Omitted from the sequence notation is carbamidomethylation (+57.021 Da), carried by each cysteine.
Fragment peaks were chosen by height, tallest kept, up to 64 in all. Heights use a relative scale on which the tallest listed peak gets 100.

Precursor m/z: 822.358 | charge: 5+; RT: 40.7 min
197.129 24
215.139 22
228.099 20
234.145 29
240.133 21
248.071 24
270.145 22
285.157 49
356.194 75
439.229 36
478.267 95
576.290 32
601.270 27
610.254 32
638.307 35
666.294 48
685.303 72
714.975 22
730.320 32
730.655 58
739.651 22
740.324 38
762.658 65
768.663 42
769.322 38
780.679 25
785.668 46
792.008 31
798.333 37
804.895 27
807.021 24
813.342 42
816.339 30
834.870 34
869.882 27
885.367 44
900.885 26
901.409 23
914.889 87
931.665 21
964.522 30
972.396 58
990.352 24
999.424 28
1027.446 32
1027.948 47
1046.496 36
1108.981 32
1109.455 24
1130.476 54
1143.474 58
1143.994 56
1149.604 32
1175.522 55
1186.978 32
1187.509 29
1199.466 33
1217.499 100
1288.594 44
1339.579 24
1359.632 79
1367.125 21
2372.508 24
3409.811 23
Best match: ITSHHLDGSCQTHGHCPAGYSCLLTVSGTSSCCPFSK as its M+1 isotope
Probability correct: 40%
Fragment matches:
ion	m/z
y2+	234.15
y4+	478.27
y5+	638.31
y6+	798.33
y7+	885.37
y8+	972.40
y10+	1130.48
y11+	1217.50
b2+	215.14
b4+	439.23
b5+	576.29
b15++	834.87
b16++	914.89
b16+++	610.25
b18+++	666.29
b19++	1027.45
b19+++	685.30
b20++	1108.98
b20+++	739.65
b21+++	768.66
y11-H2O+	1199.47
b2-H2O+	197.13
b21-H2O++	1143.47
b21-NH3++	1143.99
internal SC	248.07
b19++ isotope	1027.95

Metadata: Peptides were produced with trypsin as the protease. MS/MS on Q Exactive, fragmentation by HCD.